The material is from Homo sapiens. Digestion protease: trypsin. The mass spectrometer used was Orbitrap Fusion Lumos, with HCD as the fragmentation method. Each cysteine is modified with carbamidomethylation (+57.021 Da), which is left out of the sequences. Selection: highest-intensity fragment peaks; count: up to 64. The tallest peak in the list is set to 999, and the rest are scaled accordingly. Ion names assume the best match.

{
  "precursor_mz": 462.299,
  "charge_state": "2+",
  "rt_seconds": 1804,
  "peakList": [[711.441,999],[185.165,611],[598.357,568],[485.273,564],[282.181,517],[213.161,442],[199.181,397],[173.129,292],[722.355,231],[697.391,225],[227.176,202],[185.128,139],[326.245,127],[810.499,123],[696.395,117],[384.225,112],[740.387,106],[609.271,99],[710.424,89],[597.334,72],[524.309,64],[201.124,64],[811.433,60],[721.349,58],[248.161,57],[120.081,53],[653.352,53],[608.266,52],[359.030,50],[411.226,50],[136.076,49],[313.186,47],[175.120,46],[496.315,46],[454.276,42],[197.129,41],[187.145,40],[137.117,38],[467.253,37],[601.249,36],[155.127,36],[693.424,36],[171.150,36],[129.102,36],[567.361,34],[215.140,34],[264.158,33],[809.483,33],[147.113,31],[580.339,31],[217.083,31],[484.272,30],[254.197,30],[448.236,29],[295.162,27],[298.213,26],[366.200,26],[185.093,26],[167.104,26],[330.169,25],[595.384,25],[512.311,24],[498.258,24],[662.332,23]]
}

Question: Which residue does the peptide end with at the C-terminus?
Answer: Arginine [R].

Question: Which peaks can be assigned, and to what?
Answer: 711.441 [y(7)+] | 185.165 [a(2)+] | 598.357 [y(6)+] | 485.273 [y(5)+] | 213.161 [b(2)+] | 199.181 [internal-II-CO] | 227.176 [internal-II] | 185.128 [y(1)+] | 326.245 [b(3)+] | 384.225 [y(4)+] | 313.186 [y(3)+] | 197.129 [internal-IT-H2O] | 187.145 [internal-IT-CO] | 693.424 [y(7)-H2O+] | 215.140 [internal-IT]

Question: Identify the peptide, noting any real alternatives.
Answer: LVIITAGAR(+10.01) (near certain)

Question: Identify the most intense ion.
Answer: m/z 711.441 is assigned as y(7)+, that is, the last 7 residues (IITAGAR), charge 1+.